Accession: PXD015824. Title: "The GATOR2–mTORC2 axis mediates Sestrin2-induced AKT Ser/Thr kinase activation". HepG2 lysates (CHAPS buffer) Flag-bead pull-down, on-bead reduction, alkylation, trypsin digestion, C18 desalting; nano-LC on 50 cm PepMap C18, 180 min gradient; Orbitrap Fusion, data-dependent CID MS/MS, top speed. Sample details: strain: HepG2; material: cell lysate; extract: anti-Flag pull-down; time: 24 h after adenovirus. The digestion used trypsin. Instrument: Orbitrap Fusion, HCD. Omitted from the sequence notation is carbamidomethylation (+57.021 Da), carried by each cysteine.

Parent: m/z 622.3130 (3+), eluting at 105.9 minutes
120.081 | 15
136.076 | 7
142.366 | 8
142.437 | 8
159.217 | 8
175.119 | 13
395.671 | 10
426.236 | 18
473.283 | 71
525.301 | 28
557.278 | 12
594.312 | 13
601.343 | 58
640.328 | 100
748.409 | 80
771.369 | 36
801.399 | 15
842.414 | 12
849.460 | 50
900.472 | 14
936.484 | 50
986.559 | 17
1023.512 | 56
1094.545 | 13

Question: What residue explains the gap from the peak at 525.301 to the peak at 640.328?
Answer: Between the peaks lies a gap of 115.027, matching aspartate (D), for which the residue mass is 115.027.

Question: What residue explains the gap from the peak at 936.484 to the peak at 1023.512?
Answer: The gap is 87.028, which matches serine (S), residue mass 87.032.

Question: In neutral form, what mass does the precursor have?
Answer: 1863.917 Da, which is the difference m/z − 1.00728 multiplied by 3.

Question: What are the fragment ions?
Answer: 120.081 = F immonium, 175.119 = y1, 426.236 = b5, 473.283 = y4, 525.301 = b6, 601.343 = y5, 640.328 = b7, 748.409 = y6, 771.369 = b8, 842.414 = b9, 849.460 = y7, 936.484 = y8, 1023.512 = y9, 1094.545 = y10

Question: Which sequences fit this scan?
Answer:
  PTGGIVDMASSTFQGIQR, 0.99

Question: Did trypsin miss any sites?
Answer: The peptide contains none.

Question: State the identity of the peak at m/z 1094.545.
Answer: The signal at m/z 1094.545 is annotated y10: the last 10 residues (ASSTFQGIQR), charge 1+.

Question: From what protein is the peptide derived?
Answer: Intermembrane lipid transfer protein VPS13C (VPS13C, Q709C8), residues 3566 to 3583.

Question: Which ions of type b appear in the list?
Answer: b5, b6, b7, b8 and b9.